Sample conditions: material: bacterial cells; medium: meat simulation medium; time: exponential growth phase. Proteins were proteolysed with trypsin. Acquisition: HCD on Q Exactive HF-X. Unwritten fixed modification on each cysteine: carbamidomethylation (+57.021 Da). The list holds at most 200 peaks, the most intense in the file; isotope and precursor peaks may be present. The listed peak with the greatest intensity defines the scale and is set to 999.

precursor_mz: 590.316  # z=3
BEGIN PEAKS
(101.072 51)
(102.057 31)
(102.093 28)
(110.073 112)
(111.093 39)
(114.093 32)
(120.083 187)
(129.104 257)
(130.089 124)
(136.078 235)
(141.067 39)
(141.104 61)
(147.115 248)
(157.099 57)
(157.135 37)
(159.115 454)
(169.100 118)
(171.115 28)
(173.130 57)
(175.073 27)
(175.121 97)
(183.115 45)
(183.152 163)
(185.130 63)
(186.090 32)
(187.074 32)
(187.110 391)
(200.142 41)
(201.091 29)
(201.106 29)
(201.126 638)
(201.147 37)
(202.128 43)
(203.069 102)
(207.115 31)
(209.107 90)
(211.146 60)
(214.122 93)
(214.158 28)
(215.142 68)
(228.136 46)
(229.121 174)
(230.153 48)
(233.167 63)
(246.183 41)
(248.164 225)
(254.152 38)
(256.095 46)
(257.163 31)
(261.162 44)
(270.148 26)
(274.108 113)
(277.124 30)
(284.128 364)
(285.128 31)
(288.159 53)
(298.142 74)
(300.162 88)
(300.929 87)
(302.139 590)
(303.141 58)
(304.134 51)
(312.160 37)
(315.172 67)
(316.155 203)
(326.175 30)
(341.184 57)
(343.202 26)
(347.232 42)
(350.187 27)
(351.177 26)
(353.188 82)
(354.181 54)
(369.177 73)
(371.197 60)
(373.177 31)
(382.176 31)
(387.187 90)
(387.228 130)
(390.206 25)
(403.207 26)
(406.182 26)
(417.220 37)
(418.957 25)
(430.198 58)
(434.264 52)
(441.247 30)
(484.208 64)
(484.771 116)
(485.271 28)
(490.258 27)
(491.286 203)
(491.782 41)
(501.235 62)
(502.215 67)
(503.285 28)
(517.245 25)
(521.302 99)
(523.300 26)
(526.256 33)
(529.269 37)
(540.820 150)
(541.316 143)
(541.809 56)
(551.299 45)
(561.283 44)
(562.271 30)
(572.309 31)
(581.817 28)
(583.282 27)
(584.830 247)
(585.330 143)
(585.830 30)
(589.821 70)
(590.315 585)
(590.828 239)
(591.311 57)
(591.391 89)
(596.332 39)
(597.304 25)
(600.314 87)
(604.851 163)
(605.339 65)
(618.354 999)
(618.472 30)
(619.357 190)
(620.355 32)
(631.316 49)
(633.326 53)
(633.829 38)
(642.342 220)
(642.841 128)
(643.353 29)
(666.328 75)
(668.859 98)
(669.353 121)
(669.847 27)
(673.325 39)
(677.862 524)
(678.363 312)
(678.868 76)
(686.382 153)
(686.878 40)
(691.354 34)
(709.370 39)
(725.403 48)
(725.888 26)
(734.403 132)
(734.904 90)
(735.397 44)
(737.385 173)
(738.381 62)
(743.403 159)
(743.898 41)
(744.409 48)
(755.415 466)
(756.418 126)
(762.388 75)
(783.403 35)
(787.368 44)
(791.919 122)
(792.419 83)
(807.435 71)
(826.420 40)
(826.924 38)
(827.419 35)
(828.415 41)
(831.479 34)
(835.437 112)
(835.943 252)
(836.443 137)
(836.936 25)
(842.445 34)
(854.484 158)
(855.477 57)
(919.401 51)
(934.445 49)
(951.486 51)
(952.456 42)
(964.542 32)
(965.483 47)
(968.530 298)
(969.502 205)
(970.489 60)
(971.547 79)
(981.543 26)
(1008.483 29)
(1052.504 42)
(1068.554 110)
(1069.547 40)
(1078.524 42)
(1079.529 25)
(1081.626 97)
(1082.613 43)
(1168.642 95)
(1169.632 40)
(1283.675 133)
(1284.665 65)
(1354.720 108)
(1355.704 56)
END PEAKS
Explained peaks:
ion	m/z
y1	147.115
y2	248.164
y3	347.232
y4	434.264
y5	521.302
y6	618.354
y7	755.415
y8	854.484
y9	968.530
y9^2	484.771
y11	1168.642
y11^2	584.830
y12	1283.675
y12^2	642.342
y13	1354.720
y13^2	677.862
y14^2	734.403
y15^2	791.919
y16^2	835.437
b2	187.110
b3	302.139
y1-18	129.104
y1-17	130.089
y2-18	230.153
y5-18	503.285
y13-18^2	668.859
y13-17^2	669.353
y14-18^2	725.403
y14-17^2	725.888
b2-18	169.100
b3-18	284.128
b6-18	583.282
b8-18	783.403
a2	159.115
precursor^3	590.315
int(IA-28)	157.135
int(SL-28)	173.130
int(SS)	175.073
int(SL-18)	183.115
int(IA)	185.130
int(AD)	187.074
int(LN-28)	200.142
int(SL)	201.126
int(SD)	203.069
int(NV)	214.122
int(LN)	228.136
int(DI)	229.121
int(ADS-18)	256.095
int(SVT-18)	270.148
int(ADS)	274.108
int(SVT)	288.159
int(SDI-18)	298.142
int(DIA)	300.162
int(SLN)	315.172
int(SDI)	316.155
int(PSSV)	371.197
int(DSLN)	430.198
imm(H)	110.073
int(SL) 13C	202.128
b3 13C	303.141
y9^2 13C	485.271
y11^2 13C	585.330
y11^2 13C2	585.830
y6 13C	619.357
y6 13C2	620.355
y12^2 13C	642.841
y13^2 13C	678.363
y13^2 13C2	678.868
y14^2 13C	734.904
y7 13C	756.418
y15^2 13C	792.419
Plausible peptides:
1. VSDIADSLNVHPSSVTK 99%
Mods: none | Calculated mass: 1767.9003 Da | Cleavages seen: 15 of 16 | Organism: Brochothrix thermosphacta | Neutral mass: 1767.926 Da | Order taken from the database: S7-L8